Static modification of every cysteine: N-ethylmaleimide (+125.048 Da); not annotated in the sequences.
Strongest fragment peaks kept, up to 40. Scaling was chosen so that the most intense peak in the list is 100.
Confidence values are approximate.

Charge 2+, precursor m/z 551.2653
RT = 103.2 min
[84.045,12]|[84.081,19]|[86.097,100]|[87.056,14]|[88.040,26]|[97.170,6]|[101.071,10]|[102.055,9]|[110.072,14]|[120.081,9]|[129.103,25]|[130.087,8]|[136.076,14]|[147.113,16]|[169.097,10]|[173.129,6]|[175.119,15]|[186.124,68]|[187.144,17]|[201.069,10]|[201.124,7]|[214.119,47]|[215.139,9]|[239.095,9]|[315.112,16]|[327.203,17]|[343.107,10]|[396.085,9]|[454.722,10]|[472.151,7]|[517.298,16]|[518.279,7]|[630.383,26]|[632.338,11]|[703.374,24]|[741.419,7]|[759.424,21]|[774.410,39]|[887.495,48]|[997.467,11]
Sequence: NCEIEQLK
ID confidence: 0.99
Chemical formula: C46H76N12O17S
Calculated mass: 1100.5172 Da
Precursor mass error: -1.1 ppm
Neutral mass: 1100.516 Da
Order taken from the database: N1-C2, E5-L7
Peaks accounted for: 84.045 = immonium E-H2O | 84.081 = immonium K-NH3 | 86.097 = immonium L/I | 87.056 = a1 | 101.071 = immonium Q | 102.055 = immonium E | 129.103 = y1-H2O | 130.087 = y1-NH3 | 147.113 = y1 | 315.112 = a2 | 343.107 = b2 | 472.151 = b3 | 517.298 = y4 | 630.383 = y5 | 741.419 = y6-H2O | 759.424 = y6
Probably mixed in: NVLAATLENR (2+), giving 175.119 = y1 | 214.119 = b2 | 327.203 = b3 | 632.338 = y5 | 703.374 = y6 | 774.410 = y7 | 887.495 = y8

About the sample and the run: Sample organism: Drosophila melanogaster. Sample details: strain: S2R+; material: cells; genotype: control knockdown (lacZ dsRNA). The proteins had been digested by trypsin. The fragmentation method was HCD, and the measurements were made on Q Exactive Plus.